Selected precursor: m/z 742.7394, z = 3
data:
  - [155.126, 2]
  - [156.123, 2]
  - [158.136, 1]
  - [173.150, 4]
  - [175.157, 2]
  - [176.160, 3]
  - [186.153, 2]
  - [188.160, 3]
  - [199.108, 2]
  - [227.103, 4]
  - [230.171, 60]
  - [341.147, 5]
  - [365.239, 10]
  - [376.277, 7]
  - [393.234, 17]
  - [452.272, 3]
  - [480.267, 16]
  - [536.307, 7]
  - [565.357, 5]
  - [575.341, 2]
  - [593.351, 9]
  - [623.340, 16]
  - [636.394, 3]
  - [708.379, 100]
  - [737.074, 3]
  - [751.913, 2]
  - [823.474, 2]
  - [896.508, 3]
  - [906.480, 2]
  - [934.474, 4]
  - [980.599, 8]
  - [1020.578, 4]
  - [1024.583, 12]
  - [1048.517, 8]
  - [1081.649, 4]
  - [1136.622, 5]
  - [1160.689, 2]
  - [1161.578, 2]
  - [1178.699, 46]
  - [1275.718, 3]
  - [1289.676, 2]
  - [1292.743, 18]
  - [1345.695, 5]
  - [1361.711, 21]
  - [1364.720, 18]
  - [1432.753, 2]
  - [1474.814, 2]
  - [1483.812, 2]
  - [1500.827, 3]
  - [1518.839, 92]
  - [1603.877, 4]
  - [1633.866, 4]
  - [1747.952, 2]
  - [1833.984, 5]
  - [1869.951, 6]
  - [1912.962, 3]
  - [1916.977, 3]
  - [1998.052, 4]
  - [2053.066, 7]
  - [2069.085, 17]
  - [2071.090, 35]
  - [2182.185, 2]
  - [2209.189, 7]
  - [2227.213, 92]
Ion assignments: y1 (376.277), y2 (536.307), y3 (623.340), y4 (980.599), y5 (1081.649), y6 (1178.699), y7 (1292.743), y9 (1518.839), y10 (1633.866), y12 (1833.984), b1 (393.234), b2 (480.267), b3 (593.351), b4 (708.379), b6 (934.474), b7 (1048.517), b10 (1603.877), y6-H2O (1160.689), y7-NH3 (1275.718), y9-H2O (1500.827), b3-H2O (575.341), a1 (365.239), a2 (452.272), a3 (565.357), a6 (906.480), int. PT (199.108), int. PE (227.103), int. PEN (341.147), int. PENPTK[+229.1629] (896.508), intact tag (230.171)
Best hit: [+229.1629]-YSLDPENPTK[+229.1629]SC[+57.0215]K[+229.1629] (99%)
Molecular formula: C89[13C]12H163N20[15N]3O30S; Precursor error: -0.3 ppm; Intensity explained: 62%; Bonds covered: 11 of 12; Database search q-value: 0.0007; Neutral mass: 2225.196 Da; Order taken from the database: P5-E6

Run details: Sampled organism(s): Homo sapiens. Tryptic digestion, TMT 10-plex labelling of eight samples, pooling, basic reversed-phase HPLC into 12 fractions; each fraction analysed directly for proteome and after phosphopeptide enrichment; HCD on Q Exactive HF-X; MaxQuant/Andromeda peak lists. Sample conditions: strain: iPSC line with NKX2-1 GFP and SFTPC tdTomato reporters; material: iPSC-derived alveolar epithelial type 2 cells; genotype: doxycycline-inducible KRAS G12D in AAVS1; extract: whole proteome; tmt mix: doxycycline vs vehicle. Protease for the digest: trypsin. Instrument of acquisition: Q Exactive HF-X. Charge deconvolution was applied to those fragments whose charge was readable.